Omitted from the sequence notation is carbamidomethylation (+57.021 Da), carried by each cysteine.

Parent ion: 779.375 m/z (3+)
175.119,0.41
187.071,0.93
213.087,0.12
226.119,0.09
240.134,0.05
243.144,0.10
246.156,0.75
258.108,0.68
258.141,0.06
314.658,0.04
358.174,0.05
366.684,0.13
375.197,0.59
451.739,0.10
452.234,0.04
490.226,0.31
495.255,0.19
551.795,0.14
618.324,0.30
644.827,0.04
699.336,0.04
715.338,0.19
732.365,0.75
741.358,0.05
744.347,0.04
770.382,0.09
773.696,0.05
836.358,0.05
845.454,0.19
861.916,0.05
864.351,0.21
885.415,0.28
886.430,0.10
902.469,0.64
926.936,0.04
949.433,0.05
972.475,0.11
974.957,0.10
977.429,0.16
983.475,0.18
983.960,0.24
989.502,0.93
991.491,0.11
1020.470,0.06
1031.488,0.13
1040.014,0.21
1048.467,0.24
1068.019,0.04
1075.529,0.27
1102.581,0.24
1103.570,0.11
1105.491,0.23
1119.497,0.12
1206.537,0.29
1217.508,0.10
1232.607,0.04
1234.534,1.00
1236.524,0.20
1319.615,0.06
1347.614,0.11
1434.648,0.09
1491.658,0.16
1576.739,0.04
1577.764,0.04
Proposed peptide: DAALNERDYGELSGLNKDEAR (0.99)
Mods: none
Share of listed intensity explained: 84%
Bonds covered: 18 of 20
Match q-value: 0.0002
Source protein: 2,3-bisphosphoglycerate-dependent phosphoglycerate mutase (gpmA, N0BGV2)
Position in protein: 88-108
Neutral mass: 2335.103 Da
Stretches of unproven order: D1-A2, N5-E6
Peak identities: 1234.534 (b11) | 187.071 (b2) | 989.502 (y9) | 246.156 (y2) | 732.365 (y6) | 258.108 (b3) | 902.469 (y8) | 375.197 (y3) | 175.119 (y1) | 490.226 (y4) | 618.324 (y5) | 1206.537 (a11) | 885.415 (b8) | 1075.529 (y19++) | 1048.467 (b9) | 1102.581 (y10) | 1105.491 (b10) | 1040.014 (y18++) | 715.338 (y6-NH3) | 845.454 (y7) | 495.255 (y9++) | 983.475 (y17++) | 1491.658 (b14) | 551.795 (y10++) | 1031.488 (y18-NH3++) | 366.684 (y6++) | 972.475 (y9-NH3) | 1347.614 (b12) | 243.144 (internal-NK) | 451.739 (y8++) | 974.957 (y17-NH3++) | 1217.508 (b11-NH3) | 770.382 (b7) | 1434.648 (b13) | 1319.615 (a12) | 1020.470 (a9) | 358.174 (y3-NH3) | 861.916 (y15++) | 773.696 (precursor-NH3+++) | 644.827 (y12++)

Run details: The sample analysed here came from Hyphomicrobium sp. MC8b. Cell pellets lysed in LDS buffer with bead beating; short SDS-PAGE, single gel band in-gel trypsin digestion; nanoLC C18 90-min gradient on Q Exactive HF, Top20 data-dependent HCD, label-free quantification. Sample details: strain: MC8b; material: cells; medium: mineral minimal medium; time: exponential phase; genome: PRJEB40967. Digestion was done with trypsin. The measurements were made on Q Exactive HF.